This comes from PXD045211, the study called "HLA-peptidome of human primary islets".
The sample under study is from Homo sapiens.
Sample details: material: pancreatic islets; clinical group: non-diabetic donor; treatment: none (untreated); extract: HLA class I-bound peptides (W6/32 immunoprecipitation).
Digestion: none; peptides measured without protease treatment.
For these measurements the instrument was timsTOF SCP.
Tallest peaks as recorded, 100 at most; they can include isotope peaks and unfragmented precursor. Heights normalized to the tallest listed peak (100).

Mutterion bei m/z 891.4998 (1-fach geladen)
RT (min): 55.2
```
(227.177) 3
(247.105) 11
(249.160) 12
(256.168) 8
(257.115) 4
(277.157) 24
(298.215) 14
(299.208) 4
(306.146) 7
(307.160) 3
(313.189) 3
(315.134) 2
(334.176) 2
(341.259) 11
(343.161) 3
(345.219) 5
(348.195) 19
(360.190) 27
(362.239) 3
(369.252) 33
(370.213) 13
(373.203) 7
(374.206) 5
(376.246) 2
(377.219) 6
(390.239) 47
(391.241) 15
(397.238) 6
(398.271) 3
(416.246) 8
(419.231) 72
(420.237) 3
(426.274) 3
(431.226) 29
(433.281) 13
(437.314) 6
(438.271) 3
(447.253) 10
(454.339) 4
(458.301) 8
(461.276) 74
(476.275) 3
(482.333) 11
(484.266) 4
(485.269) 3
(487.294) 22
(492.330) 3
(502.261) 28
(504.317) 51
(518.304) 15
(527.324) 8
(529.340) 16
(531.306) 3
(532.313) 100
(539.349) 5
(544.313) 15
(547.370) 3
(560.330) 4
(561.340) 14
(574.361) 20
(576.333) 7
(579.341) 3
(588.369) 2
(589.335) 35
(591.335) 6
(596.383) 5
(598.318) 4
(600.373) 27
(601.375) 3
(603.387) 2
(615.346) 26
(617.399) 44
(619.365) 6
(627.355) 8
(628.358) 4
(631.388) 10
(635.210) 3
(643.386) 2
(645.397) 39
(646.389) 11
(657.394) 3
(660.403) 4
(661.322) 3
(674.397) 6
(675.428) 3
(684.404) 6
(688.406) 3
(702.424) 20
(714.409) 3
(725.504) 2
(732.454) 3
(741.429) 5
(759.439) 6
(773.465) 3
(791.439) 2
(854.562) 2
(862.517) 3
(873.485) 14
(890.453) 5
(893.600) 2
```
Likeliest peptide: YLLAALGGN
Match confidence: near certain
PTMs: none | Calculated monoisotopic mass: 890.4862 Da | Precursor error: +7.1 ppm | Explained intensity: 55% | Backbone bonds with an ion: 7 of 8 | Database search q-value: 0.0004
Ion assignments: 532.313 is b5 | 461.276 is b4 | 504.317 is a5 | 390.239 is b3 | 617.399 is a6 | 645.397 is b6 | 369.252 is int(LLAA) | 431.226 is y5 | 502.261 is y6 | 360.190 is y4 | 615.346 is y7 | 277.157 is b2 | 702.424 is b7 | 391.241 is b3 M+1 | 298.215 is int(LLA) | 873.485 is precursor-H2O | 433.281 is a4 | 249.160 is a2 | 247.105 is y3 | 256.168 is int(LAA) | 759.439 is b8 | 684.404 is b7-H2O | 741.429 is b8-H2O | 598.318 is y7-NH3 | 343.161 is y4-NH3 | 227.177 is int(LL) | 362.239 is a3 | 313.189 is int(AALG)